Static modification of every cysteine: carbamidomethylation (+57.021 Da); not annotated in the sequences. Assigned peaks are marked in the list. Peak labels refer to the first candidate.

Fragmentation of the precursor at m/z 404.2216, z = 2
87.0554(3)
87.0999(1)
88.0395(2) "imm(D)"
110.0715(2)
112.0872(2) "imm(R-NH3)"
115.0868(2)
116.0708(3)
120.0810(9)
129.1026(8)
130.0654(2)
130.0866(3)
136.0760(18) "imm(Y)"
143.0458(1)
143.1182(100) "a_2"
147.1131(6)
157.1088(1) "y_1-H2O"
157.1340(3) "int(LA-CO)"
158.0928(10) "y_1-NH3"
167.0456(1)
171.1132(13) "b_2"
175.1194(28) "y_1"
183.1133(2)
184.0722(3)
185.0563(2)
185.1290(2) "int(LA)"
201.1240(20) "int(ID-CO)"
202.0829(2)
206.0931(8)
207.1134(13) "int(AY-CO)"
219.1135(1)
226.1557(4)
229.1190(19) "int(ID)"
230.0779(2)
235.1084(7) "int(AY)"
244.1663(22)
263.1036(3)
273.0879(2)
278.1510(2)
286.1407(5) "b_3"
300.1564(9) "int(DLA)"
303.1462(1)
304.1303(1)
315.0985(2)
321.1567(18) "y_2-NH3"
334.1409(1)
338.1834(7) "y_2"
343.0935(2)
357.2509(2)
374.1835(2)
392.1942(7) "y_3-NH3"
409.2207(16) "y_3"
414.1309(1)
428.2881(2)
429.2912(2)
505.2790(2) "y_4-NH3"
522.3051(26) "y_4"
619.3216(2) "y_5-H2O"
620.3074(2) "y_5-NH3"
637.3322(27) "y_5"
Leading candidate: GIDLAYR (confidence 99%)
Elemental formula: C36H58N10O11
Mass error: -0.0 ppm
Matched intensity: 77%
Cleavages seen: 5 of 6
Species: Fusobacterium nucleatum
Residues the ladder does not order: G1-I2

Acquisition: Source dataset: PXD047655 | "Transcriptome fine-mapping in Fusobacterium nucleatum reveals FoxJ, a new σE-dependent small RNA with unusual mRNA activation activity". Species of origin: Fusobacterium nucleatum subsp. nucleatum ATCC 23726. Sample details: strain: ATCC 23726; material: cells; genome: NZ_CP028109.1. Proteolysis was carried out with trypsin. The fragmentation method was HCD, and the measurements were made on Orbitrap Fusion.